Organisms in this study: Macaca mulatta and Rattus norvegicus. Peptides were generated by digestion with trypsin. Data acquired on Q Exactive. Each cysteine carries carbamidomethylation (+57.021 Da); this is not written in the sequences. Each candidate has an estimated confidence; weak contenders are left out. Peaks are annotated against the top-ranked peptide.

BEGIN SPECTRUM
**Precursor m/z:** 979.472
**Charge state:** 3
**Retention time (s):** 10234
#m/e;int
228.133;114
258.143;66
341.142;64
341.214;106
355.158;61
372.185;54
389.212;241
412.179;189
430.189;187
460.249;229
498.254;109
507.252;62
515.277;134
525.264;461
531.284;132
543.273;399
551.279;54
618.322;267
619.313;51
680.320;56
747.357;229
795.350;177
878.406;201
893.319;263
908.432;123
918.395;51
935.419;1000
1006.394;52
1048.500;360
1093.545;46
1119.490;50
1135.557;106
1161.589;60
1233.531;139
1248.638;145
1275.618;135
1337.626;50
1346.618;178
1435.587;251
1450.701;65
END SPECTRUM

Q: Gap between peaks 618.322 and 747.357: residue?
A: That is a gap of 129.035, so it matches glutamate (E) (residue mass 129.043).

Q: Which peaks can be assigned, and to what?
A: int(LN) = 228.133, y2-NH3 = 258.143, b4-H2O = 341.142, int(ILN) = 341.214, y3-NH3 = 372.185, y3 = 389.212, b5-H2O = 412.179, b5 = 430.189, y4 = 460.249, a6 = 515.277, b6-H2O = 525.264, y5 = 531.284, b6 = 543.273, y6 = 618.322, y7 = 747.357, y8 = 878.406, y9-NH3 = 918.395, y9 = 935.419, y10 = 1048.500, b12-H3PO4 = 1093.545, y11 = 1161.589, y12 = 1275.618, b14 = 1435.587, b15-H3PO4 = 1450.701

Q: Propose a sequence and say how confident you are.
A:
* AGTEALPDGLS[Phospho]VEDILNLLGMESAANQK (confident)

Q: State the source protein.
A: Secretogranin-2 (SCG2, F6ZTY9, Macaca mulatta), residues 422 to 449 (not unique: other genes encoding it, 1).